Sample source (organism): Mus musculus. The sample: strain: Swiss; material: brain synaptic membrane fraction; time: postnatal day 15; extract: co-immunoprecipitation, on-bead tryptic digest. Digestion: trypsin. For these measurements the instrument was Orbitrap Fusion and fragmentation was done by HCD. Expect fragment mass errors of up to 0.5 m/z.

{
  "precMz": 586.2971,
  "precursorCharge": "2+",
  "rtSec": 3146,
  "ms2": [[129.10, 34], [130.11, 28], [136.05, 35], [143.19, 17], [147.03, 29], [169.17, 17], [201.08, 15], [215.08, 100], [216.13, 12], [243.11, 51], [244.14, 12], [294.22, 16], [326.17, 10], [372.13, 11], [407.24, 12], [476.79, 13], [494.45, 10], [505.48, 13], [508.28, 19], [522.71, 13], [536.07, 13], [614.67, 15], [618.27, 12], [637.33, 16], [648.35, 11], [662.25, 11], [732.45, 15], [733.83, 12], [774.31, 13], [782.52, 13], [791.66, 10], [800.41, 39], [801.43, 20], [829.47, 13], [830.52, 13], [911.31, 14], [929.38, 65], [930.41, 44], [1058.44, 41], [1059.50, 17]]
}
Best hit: LEEYETLFK
Probability: 99%
Theoretical neutral mass: 1170.5809 Da | Precursor mass error: -1.0 ppm | Intensity explained: 63% | Source protein: Disabled homolog 2-interacting protein (Dab2ip, Q3UHC7) | Order not shown by the fragments: none
Assignments:
y1-H2O 129.10
imm. Y 136.05
y1 147.03
a2 215.08
b2 243.11
y2 294.22
b3 372.13
y3 407.24
y4 508.28
y5 637.33
y6 800.41
y6 M+1 801.43
y7 929.38
y7 M+1 930.41
y8 1058.44
y8 M+1 1059.50